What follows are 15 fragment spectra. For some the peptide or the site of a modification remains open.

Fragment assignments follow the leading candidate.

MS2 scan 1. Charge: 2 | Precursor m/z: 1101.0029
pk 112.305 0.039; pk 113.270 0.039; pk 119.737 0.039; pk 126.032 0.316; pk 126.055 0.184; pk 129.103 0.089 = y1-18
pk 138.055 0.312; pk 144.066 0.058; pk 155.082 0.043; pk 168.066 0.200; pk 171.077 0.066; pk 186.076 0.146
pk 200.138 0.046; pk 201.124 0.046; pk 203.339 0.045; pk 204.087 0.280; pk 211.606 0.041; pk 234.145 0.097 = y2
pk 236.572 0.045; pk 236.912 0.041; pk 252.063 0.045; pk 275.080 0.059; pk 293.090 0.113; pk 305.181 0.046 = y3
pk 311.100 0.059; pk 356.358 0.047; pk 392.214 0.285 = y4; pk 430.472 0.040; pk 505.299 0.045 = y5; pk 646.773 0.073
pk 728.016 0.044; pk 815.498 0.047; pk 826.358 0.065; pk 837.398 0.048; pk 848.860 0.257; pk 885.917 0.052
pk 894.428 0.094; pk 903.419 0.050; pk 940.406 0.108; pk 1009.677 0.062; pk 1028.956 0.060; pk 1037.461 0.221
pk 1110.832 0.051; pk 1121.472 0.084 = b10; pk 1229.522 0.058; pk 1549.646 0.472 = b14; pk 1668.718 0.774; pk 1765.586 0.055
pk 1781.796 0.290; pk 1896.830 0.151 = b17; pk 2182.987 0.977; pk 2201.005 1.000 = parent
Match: LGEDNINVVEGNEQFISASK, carrying a calcium ion in place of two protons (+37.947 Da) at an undetermined site
Match confidence: 0.40

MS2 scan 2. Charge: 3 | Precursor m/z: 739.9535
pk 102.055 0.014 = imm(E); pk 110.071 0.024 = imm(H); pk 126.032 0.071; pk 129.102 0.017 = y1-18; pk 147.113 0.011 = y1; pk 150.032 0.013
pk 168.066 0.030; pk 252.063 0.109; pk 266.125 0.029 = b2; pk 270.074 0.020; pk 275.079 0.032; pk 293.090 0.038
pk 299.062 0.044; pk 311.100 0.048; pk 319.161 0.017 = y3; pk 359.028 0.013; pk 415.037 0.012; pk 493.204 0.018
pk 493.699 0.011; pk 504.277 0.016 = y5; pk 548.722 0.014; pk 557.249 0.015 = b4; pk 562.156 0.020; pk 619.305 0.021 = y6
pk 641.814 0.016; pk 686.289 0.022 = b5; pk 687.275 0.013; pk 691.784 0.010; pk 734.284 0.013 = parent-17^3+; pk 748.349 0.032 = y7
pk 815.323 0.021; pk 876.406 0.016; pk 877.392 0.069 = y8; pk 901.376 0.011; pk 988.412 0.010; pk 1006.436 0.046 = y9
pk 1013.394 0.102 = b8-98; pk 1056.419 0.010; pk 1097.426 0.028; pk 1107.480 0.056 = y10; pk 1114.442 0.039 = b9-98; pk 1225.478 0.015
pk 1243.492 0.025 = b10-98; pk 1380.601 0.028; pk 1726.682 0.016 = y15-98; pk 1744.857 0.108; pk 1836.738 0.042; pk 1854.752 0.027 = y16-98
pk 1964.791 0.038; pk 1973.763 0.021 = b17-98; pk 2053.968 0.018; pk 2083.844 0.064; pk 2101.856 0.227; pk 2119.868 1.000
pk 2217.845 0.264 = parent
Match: HQQYEES[Phospho]ETEEEDGKGN[Deamidated]K
Match confidence: 0.90
Molecular formula: C86H129N24O43P | Matched intensity: 29% | Order not shown by the fragments: H1-Q2, Q3-Y4, E6-E8, G14-K15, G16-N17

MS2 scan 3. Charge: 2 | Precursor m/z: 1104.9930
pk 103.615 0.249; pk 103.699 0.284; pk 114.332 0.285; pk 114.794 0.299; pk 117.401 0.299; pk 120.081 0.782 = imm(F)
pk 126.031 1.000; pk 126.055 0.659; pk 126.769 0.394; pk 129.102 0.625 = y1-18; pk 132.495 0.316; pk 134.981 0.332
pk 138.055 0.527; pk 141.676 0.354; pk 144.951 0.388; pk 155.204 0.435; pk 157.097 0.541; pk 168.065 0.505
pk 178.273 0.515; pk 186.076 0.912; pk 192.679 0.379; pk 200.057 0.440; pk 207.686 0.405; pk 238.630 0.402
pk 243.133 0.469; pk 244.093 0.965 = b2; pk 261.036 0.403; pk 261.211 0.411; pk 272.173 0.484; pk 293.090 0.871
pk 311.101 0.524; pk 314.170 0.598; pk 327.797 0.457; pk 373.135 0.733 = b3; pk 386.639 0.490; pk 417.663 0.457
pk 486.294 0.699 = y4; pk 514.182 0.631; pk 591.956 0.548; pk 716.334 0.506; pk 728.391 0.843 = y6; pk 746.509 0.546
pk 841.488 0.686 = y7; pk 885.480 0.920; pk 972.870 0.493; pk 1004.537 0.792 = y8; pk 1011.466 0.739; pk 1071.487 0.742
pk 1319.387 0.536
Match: NEEFLS[Phospho]TSSEYIQNPELK as its M+1 isotope
Match confidence: 0.30
Could also be: NEEFLSTS[Phospho]SEYIQNPELK as its M+1 isotope, 0.25; NEEFLST[Phospho]SSEYIQNPELK as its M+1 isotope, 0.15; NEEFLSTSS[Phospho]EYIQNPELK as its M+1 isotope, 0.15
The site of the modification is ambiguous.

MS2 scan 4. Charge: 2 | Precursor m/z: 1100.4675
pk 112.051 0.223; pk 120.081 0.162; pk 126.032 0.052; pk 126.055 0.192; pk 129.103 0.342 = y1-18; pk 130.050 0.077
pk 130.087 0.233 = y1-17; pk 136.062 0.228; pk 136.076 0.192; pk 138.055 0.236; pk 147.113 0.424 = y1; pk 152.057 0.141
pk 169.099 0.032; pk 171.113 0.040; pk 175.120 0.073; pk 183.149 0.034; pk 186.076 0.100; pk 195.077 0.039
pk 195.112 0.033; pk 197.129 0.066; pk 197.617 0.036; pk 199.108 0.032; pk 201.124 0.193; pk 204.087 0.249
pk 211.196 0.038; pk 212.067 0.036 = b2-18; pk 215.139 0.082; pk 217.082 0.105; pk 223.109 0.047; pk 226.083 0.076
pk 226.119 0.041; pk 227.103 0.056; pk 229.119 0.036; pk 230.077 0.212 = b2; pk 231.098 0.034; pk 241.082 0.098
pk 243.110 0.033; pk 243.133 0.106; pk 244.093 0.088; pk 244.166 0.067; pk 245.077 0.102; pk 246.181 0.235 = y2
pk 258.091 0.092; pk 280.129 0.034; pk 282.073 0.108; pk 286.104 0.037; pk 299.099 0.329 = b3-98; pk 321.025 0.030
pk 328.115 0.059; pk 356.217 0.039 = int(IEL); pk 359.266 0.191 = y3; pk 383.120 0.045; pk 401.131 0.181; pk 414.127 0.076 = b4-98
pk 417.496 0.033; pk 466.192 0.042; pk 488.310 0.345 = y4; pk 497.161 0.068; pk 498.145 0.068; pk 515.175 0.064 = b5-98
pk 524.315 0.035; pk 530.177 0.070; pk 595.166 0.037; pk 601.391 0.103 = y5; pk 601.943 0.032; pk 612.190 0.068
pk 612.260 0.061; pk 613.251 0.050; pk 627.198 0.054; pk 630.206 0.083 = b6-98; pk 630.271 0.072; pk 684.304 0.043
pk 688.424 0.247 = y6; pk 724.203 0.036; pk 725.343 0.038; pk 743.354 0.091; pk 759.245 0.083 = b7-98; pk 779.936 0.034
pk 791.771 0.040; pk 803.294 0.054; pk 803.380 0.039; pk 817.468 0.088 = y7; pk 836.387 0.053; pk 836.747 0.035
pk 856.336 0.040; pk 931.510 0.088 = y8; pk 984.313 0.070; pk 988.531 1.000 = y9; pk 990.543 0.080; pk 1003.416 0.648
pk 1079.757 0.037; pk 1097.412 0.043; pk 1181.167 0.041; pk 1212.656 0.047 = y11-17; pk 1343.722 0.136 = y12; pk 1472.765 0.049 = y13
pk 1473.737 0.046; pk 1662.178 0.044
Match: NDS[Phospho]DTDENQLGNESIELVK
Match confidence: 0.80
Could also be: NDSDT[Phospho]DENQLGNESIELVK, 0.20
The site of the modification is ambiguous.

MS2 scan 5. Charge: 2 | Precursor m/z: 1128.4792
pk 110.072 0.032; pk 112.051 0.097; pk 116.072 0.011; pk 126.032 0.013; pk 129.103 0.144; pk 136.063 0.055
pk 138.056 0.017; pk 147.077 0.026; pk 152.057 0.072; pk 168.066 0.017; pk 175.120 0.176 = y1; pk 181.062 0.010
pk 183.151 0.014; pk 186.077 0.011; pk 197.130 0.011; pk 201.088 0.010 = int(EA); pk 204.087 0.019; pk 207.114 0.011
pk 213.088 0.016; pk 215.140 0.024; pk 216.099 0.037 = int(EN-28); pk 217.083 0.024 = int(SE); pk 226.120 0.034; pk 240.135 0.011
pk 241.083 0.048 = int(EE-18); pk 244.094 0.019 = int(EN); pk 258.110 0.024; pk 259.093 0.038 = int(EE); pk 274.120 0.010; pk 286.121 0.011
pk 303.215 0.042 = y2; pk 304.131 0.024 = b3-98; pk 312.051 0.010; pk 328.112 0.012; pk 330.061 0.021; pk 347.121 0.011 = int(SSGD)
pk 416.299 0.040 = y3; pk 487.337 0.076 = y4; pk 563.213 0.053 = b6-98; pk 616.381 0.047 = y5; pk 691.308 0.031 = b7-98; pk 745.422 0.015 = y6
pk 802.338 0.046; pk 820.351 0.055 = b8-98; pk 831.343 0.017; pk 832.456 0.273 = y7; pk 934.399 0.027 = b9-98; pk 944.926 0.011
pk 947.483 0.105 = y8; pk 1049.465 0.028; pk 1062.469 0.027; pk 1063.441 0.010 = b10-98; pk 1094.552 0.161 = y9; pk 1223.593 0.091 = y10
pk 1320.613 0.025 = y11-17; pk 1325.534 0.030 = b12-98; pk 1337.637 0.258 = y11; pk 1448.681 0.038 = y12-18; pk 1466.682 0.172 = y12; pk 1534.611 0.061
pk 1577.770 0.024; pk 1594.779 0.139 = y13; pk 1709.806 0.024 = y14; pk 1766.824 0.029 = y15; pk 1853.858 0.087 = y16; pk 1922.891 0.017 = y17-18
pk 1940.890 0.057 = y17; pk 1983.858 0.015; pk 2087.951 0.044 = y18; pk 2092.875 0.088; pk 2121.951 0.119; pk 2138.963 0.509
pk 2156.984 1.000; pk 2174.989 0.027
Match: S[Phospho]FSSGDKENEFDSEEALKR as its M+1 isotope
Match confidence: 0.90
Could also be: SFS[Phospho]SGDKENEFDSEEALKR as its M+1 isotope, 0.05
The site of the modification is ambiguous.
Molecular formula: C91H140N25O40P | Matched intensity: 46% | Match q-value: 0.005 | Order not shown by the fragments: none

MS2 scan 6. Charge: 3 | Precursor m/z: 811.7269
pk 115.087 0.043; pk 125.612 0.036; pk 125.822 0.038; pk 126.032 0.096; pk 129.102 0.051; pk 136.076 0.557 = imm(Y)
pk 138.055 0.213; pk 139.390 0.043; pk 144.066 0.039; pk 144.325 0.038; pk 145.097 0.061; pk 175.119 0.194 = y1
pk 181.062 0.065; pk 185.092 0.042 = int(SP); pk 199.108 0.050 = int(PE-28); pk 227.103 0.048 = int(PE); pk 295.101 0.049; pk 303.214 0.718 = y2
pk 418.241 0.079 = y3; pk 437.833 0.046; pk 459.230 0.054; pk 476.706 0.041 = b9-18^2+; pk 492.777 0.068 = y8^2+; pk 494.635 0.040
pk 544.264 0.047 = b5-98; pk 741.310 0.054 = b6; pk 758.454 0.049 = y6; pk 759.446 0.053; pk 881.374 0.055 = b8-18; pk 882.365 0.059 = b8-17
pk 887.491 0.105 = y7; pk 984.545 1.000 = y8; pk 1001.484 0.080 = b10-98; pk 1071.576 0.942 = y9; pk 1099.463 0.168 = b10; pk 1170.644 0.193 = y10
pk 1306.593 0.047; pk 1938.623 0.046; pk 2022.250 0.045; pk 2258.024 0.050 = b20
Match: GRNS[Phospho]FVGTAQ[Deamidated]YVSPELLNDKR as its M+1 isotope
Match confidence: 0.90
Molecular formula: C102H163N30O37P | Matched intensity: 81% | Order not shown by the fragments: G1-V6, G7-Q10, L16-N18

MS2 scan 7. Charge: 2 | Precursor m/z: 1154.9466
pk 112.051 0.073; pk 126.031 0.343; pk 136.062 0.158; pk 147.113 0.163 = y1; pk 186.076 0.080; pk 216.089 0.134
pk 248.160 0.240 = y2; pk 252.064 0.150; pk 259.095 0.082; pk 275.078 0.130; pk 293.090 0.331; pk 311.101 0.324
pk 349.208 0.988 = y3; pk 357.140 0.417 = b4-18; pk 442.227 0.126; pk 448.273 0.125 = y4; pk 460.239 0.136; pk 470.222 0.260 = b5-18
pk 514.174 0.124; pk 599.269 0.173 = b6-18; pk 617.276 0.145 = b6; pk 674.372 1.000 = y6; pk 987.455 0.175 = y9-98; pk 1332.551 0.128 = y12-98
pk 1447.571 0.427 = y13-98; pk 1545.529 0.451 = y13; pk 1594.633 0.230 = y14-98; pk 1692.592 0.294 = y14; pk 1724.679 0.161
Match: ESTGLEFDDDDDS[Phospho]EPEVTTK
Match confidence: 0.90
Molecular formula: C91H138N21O47P | Matched intensity: 69% | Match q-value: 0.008 | Cleavage: one end was not made by the enzyme | Order not shown by the fragments: E1-E6, D8-E14, P15-E16

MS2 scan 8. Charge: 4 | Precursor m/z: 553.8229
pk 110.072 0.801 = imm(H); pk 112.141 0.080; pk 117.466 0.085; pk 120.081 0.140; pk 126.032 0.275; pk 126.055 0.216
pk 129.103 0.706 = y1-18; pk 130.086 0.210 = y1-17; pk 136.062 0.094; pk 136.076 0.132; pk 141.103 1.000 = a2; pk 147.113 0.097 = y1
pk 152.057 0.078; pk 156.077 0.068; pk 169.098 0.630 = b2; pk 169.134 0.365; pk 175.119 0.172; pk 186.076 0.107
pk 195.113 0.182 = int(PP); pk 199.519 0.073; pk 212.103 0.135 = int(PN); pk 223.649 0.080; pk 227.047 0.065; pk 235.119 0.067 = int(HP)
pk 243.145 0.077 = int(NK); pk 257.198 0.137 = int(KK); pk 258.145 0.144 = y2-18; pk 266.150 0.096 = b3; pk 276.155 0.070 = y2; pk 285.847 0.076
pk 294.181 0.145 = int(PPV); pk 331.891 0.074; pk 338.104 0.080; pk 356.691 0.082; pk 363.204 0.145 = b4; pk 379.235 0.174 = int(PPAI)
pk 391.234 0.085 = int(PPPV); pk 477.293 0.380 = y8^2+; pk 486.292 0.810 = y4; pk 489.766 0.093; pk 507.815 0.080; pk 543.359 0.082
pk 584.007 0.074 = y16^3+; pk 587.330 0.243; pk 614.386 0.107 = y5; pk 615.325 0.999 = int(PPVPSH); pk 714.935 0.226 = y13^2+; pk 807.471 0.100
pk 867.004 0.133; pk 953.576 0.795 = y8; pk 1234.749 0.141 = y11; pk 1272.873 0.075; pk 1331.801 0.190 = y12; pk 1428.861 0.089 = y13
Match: APPPVPSHPPPAIPNKKPLEK as its M+1 isotope
Match confidence: 0.99
Molecular formula: C104H167N27O26 | Matched intensity: 73% | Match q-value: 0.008 | Order not shown by the fragments: A1-P2, P6-H8, P11-I13, P14-K16, P18-L19

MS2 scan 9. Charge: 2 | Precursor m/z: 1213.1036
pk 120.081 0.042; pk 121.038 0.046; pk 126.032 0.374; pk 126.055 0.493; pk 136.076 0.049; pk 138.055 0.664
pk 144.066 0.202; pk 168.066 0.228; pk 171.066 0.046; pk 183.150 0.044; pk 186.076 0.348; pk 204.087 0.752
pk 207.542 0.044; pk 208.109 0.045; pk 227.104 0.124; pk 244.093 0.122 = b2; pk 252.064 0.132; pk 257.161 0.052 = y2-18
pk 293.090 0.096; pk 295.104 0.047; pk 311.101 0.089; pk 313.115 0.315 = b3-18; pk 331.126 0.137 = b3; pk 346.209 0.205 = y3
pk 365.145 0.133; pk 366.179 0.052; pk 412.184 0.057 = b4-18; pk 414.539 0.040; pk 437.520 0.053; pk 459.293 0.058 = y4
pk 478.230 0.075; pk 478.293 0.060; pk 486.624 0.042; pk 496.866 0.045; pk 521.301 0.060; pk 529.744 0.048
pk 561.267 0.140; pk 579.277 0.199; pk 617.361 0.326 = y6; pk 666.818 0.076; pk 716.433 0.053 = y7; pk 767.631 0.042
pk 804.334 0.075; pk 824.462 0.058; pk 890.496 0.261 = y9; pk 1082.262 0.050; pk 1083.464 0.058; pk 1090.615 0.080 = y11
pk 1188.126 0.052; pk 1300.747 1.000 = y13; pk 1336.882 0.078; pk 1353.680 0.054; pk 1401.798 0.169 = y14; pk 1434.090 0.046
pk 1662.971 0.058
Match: ENSVSS[Phospho]PELTPLSLSSVSAIAQK as its M+1 isotope
Match confidence: 0.70
Could also be: ENSVS[Phospho]SPELTPLSLSSVSAIAQK as its M+1 isotope, 0.20
The site of the modification is ambiguous.

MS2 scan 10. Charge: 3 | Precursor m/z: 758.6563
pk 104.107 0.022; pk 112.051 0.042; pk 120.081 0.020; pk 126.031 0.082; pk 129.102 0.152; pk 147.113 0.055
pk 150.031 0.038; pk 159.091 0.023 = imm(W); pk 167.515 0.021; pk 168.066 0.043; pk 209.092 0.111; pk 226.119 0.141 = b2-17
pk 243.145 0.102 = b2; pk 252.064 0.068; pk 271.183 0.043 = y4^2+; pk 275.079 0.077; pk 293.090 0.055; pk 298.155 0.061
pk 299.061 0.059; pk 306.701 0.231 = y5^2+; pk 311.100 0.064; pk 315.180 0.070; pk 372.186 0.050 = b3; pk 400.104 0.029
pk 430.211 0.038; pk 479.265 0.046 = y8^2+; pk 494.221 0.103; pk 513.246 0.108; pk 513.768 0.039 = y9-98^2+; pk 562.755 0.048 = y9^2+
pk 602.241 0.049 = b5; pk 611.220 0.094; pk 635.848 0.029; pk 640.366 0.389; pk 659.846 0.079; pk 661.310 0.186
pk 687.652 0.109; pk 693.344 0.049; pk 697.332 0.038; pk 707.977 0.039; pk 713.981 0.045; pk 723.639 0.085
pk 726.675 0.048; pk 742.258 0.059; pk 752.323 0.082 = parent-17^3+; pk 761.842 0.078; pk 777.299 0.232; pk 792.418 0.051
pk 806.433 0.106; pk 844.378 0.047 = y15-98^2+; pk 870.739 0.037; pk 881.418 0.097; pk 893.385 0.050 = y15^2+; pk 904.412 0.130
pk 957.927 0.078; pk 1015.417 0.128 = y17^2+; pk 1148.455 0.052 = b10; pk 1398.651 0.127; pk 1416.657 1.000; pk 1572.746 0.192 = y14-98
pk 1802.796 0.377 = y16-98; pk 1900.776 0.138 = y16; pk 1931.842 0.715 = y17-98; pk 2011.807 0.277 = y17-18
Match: NKEDDTSGWDS[Phospho]TEDAPIRR as its M+2 isotope
Match confidence: 0.80
Could also be: NKEDDTSGWDST[Phospho]EDAPIRR as its M+2 isotope, 0.10
The site of the modification is ambiguous.

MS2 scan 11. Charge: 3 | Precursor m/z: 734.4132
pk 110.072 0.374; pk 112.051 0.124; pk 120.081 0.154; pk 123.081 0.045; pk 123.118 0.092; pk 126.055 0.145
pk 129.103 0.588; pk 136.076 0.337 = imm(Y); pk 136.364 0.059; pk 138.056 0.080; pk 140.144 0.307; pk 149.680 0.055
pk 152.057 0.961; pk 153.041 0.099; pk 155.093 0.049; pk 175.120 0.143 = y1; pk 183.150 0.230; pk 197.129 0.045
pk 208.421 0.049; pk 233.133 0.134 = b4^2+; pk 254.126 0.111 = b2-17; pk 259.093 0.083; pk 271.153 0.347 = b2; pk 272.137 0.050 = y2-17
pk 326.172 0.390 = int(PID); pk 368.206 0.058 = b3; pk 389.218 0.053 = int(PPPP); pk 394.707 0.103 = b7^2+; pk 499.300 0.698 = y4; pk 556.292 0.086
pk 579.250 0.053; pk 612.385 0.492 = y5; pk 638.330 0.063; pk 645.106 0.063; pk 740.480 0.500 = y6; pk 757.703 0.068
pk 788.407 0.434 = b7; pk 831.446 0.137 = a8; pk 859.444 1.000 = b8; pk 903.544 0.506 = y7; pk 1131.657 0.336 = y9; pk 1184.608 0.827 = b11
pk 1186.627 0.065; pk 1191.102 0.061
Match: NRPPPPEAPIDIYKLPLNR as its M+1 isotope
Match confidence: 0.99
Molecular formula: C101H162N28O27 | Matched intensity: 62% | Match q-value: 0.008 | Order not shown by the fragments: N1-R2, P5-E7, P9-I10, P16-N18

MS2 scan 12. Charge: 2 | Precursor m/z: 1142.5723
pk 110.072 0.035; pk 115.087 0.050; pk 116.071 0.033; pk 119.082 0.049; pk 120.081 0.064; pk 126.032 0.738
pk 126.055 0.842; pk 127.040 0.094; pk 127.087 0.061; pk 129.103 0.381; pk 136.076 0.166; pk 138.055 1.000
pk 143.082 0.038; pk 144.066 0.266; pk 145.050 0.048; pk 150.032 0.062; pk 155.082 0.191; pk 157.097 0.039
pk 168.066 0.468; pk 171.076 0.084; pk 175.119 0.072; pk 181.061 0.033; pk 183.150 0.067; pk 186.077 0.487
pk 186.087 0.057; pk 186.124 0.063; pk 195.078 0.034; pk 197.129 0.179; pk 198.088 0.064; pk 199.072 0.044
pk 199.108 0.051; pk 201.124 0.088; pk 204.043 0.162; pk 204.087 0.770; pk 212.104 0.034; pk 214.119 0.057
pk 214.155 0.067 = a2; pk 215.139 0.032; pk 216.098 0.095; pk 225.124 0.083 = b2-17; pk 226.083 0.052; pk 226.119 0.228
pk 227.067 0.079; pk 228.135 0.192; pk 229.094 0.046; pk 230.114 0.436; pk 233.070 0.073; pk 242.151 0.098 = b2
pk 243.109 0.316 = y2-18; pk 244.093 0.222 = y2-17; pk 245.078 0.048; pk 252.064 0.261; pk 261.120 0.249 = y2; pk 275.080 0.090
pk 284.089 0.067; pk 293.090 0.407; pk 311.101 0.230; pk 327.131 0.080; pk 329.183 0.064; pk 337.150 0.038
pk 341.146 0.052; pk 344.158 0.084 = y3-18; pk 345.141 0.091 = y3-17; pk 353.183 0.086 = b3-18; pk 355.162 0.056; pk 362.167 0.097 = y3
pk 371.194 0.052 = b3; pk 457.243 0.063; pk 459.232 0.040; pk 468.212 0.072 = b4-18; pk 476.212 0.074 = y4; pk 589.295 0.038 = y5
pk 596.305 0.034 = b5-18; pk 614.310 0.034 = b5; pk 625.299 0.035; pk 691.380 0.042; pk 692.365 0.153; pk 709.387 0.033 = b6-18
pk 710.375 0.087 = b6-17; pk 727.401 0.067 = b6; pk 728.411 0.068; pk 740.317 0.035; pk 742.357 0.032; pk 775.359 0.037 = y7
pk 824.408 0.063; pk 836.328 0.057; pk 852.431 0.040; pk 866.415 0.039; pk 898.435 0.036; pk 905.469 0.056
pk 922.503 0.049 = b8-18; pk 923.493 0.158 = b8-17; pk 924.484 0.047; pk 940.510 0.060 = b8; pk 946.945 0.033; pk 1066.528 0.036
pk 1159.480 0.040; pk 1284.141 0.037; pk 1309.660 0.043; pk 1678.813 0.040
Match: QLEDKINVLENNVGELNTQN
Match confidence: 0.99
Molecular formula: C95H158N28O37 | Matched intensity: 17% | Cleavage: one end was not made by the enzyme | Order not shown by the fragments: Q1-L2, D4-K5, N7-V8, L9-V13, G14-E15, Q19-N20

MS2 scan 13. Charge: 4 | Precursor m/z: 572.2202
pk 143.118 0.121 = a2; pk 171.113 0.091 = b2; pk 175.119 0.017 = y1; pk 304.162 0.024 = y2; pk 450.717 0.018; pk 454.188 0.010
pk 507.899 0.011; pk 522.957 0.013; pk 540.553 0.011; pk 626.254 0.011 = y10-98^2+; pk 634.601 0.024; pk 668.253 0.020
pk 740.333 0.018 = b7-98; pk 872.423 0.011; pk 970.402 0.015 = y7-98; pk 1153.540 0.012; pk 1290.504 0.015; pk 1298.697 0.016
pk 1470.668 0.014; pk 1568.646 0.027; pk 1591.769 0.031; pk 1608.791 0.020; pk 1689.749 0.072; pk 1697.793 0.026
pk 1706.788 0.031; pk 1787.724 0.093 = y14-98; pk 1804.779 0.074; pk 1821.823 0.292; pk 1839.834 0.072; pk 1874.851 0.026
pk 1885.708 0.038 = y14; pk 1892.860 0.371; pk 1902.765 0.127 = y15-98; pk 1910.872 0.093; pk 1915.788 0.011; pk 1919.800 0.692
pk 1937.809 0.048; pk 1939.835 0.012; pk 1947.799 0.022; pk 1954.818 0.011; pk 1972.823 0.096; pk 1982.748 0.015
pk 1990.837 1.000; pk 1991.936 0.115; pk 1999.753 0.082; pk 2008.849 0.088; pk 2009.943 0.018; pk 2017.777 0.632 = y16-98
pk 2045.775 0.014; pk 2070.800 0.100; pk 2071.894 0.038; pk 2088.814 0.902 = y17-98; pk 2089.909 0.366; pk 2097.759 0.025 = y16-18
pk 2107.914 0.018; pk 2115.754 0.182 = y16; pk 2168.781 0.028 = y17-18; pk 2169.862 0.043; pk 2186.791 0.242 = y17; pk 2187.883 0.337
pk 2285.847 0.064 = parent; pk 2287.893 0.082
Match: VADDNRS[Phospho]VGSHHS[Phospho]RHS[Phospho]ER
Match confidence: 0.50
Could also be: VADDNRS[Phospho]VGS[Phospho]HHSRHS[Phospho]ER, 0.20; VADDNRS[Phospho]VGS[Phospho]HHS[Phospho]RHSER, 0.15; VADDNRSVGS[Phospho]HHS[Phospho]RHS[Phospho]ER, 0.10
The site of the modification is ambiguous.

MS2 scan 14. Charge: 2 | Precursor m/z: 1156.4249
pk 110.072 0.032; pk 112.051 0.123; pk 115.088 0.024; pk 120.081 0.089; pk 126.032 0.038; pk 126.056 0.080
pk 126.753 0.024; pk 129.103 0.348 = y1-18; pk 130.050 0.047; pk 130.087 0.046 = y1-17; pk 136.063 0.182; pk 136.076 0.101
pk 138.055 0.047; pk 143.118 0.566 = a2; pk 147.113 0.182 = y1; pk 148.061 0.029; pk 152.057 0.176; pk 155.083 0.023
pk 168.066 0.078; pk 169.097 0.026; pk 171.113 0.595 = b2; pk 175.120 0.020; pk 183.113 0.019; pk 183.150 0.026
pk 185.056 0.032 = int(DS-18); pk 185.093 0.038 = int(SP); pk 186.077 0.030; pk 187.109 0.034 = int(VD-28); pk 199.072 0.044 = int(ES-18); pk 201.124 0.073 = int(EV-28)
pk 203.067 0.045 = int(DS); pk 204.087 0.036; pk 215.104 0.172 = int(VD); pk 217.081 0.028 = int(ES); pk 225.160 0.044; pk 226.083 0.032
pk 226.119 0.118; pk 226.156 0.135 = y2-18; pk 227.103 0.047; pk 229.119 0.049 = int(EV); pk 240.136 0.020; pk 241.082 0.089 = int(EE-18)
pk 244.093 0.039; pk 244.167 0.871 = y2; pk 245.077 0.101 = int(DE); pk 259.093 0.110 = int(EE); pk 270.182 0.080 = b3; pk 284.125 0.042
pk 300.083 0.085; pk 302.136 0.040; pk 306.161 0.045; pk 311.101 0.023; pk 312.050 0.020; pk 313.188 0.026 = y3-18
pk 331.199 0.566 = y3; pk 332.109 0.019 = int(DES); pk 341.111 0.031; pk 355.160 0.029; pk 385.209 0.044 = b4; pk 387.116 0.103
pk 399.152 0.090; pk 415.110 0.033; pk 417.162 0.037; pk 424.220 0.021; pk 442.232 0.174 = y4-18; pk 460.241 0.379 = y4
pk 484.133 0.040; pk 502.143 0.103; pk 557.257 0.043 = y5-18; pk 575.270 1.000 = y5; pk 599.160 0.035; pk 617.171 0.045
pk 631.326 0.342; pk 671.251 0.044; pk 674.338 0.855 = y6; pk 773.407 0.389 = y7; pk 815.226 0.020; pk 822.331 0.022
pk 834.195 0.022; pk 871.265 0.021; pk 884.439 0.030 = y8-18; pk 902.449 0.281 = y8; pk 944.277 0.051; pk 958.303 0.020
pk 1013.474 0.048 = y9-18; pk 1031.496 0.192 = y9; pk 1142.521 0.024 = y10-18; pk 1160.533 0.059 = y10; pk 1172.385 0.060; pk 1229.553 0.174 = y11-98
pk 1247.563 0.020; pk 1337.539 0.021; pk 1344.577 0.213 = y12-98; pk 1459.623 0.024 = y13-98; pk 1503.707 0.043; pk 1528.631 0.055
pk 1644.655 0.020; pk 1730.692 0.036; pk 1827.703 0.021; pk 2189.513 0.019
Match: AVVDS[Phospho]DSDDS[Phospho]EEEVVDESPK as its M+1 isotope
Match confidence: 0.65
Could also be: AVVDSDS[Phospho]DDS[Phospho]EEEVVDESPK as its M+1 isotope, 0.25; AVVDS[Phospho]DS[Phospho]DDSEEEVVDESPK as its M+1 isotope, 0.10
The site of the modification is ambiguous.

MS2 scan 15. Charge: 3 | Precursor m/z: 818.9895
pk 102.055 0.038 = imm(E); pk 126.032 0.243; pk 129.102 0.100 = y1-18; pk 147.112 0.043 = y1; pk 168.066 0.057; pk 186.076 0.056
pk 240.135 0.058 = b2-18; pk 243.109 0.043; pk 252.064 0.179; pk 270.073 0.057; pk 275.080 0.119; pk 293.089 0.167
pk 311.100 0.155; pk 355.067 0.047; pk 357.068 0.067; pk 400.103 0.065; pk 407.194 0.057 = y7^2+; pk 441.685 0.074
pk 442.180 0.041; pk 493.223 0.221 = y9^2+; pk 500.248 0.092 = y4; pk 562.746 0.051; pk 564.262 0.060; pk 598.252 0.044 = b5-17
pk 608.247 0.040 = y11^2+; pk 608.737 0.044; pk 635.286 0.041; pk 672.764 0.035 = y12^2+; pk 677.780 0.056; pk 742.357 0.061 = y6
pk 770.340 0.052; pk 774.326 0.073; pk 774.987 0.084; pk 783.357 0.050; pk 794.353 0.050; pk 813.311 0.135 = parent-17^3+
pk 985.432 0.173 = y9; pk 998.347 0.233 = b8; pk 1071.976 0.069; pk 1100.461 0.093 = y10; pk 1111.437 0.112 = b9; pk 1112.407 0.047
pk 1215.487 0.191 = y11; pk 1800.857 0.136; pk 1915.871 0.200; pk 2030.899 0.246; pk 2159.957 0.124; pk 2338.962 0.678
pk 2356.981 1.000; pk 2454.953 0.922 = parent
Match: KENENT[Phospho]SDLEDN[Deamidated]GDANQSHEK
Match confidence: 0.90
Molecular formula: C92H144N29O48P | Matched intensity: 37% | Order not shown by the fragments: K1-D8, G13-D14, N16-Q17, S18-E20

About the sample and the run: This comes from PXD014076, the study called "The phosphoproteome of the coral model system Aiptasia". Sample from Exaiptasia diaphana. Digested with trypsin. Multiply charged fragments may be listed at their singly charged m/z, since the data were charge-deconvoluted.